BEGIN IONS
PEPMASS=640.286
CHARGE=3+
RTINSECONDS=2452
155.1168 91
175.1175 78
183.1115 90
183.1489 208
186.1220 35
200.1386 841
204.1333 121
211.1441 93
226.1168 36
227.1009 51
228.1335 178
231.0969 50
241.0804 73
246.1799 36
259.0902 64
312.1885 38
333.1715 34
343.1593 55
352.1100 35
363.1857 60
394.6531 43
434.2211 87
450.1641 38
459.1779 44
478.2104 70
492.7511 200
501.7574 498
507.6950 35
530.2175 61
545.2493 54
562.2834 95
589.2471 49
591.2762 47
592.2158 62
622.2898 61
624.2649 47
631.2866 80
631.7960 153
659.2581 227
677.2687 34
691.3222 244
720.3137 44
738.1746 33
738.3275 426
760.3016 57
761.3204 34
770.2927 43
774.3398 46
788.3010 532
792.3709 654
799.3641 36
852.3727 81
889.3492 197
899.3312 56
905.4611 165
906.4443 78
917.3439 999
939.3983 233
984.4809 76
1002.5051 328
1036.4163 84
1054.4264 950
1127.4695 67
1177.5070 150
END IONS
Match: DREEEEEPLTEQTEGK (very high)
Mods: none; Chemical formula: C77H123N21O36; Calculated mass: 1917.8440 Da; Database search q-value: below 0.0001; Observed mass: 1917.836 Da; Order not fixed by the main ion series: D1-E4, G15-K16
Assignments:
- y2, 204.1333
- y3, 333.1715
- y4, 434.2211
- y5, 562.2834
- y6, 691.3222
- y7, 792.3709
- y8, 905.4611
- y9, 1002.5051
- y9^2, 501.7574
- b4, 530.2175
- b5, 659.2581
- b6, 788.3010
- b6^2, 394.6531
- b7, 917.3439
- b7^2, 459.1779
- b8^2, 507.6950
- b9, 1127.4695
- y2-H2O, 186.1220
- y5-NH3, 545.2493
- y9-H2O, 984.4809
- y9-H2O^2, 492.7511
- y11-NH3^2, 622.2898
- b6-H2O, 770.2927
- b7-H2O, 899.3312
- b7-H2O^2, 450.1641
- a6, 760.3016
- a7, 889.3492
- internal PL-CO, 183.1489
- internal PL, 211.1441
- internal EP, 227.1009
- internal TE, 231.0969
- internal EE-H2O, 241.0804
- internal EE, 259.0902
- internal PLT, 312.1885
Probably co-isolated: NIDSNPYDTDK [z=2] - b2 228.1335, b3 343.1593, y3 363.1857, y4 478.2104, y6 738.3275, y7 852.3727, y8 939.3983, y9 1054.4264

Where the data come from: The origin of the sample is Cricetulus griseus. Cells were lysed in RIPA buffer with sonication, then digested with trypsin by semi-automated SP3. Peptides were separated by nano C18 reversed-phase LC with a 150 min gradient and analysed by Orbitrap DDA (top 20 HCD) in positive mode. Experimental condition: strain: CHO-K1 (monoclonal antibody producing); material: cells; medium: SFM-II; treatment: temperature shift to 31 °C. Protein digestion was performed with trypsin. Mass spectrometer: Orbitrap Eclipse. Fragmentation method: HCD.